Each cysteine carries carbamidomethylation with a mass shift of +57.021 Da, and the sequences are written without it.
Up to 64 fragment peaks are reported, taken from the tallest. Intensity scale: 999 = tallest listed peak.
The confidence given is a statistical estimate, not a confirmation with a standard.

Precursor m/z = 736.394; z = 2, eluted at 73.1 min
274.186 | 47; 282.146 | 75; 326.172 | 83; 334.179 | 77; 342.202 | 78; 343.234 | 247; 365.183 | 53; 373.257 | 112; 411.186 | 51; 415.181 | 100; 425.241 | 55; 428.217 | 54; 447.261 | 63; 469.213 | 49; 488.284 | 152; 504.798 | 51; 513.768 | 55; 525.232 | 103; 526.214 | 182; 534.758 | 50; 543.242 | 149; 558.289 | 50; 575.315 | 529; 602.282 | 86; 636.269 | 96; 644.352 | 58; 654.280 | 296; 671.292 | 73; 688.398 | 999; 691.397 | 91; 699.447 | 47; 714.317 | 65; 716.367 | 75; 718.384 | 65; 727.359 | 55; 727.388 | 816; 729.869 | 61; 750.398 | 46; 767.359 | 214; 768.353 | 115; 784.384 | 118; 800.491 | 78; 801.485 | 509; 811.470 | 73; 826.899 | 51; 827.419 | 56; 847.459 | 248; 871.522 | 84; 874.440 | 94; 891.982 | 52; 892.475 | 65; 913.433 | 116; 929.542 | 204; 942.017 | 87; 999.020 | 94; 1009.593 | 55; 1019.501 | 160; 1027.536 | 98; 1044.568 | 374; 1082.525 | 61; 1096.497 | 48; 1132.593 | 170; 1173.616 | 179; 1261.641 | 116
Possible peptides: {"QGLEDQILSDVVR": "confident, 99%"}
Theoretical neutral mass: 1470.7678 Da; Explained intensity: 61%
Fragment ions:
274.186 | 47 <y2+>; 282.146 | 75 <b3-NH3+>; 326.172 | 83 <none>; 334.179 | 77 <none>; 342.202 | 78 <none>; 343.234 | 247 <none>; 365.183 | 53 <none>; 373.257 | 112 <y3+>; 411.186 | 51 <b4-NH3+>; 415.181 | 100 <GLED internal>; 425.241 | 55 <none>; 428.217 | 54 <b4+>; 447.261 | 63 <none>; 469.213 | 49 <none>; 488.284 | 152 <y4+>; 504.798 | 51 <none>; 513.768 | 55 <none>; 525.232 | 103 <b5-H2O+>; 526.214 | 182 <b5-NH3+>; 534.758 | 50 <none>; 543.242 | 149 <b5+>; 558.289 | 50 <y5-NH3+>; 575.315 | 529 <y5+>; 602.282 | 86 <none>; 636.269 | 96 <none>; 644.352 | 58 <none>; 654.280 | 296 <b6-NH3+>; 671.292 | 73 <none>; 688.398 | 999 <y6+>; 691.397 | 91 <none>; 699.447 | 47 <none>; 714.317 | 65 <none>; 716.367 | 75 <none>; 718.384 | 65 <none>; 727.359 | 55 <none>; 727.388 | 816 <parent-H2O++>; 729.869 | 61 <none>; 750.398 | 46 <none>; 767.359 | 214 <b7-NH3+>; 768.353 | 115 <none>; 784.384 | 118 <b7+>; 800.491 | 78 <none>; 801.485 | 509 <y7+>; 811.470 | 73 <none>; 826.899 | 51 <none>; 827.419 | 56 <none>; 847.459 | 248 <none>; 871.522 | 84 <none>; 874.440 | 94 <none>; 891.982 | 52 <none>; 892.475 | 65 <none>; 913.433 | 116 <none>; 929.542 | 204 <y8+>; 942.017 | 87 <none>; 999.020 | 94 <none>; 1009.593 | 55 <none>; 1019.501 | 160 <none>; 1027.536 | 98 <y9-NH3+>; 1044.568 | 374 <y9+>; 1082.525 | 61 <none>; 1096.497 | 48 <none>; 1132.593 | 170 <none>; 1173.616 | 179 <y10+>; 1261.641 | 116 <none>

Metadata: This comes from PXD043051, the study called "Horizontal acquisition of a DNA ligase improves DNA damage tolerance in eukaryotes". The sample analysed here came from Adineta vaga. Enzyme used for proteolysis: trypsin. The spectra were recorded on timsTOF Pro.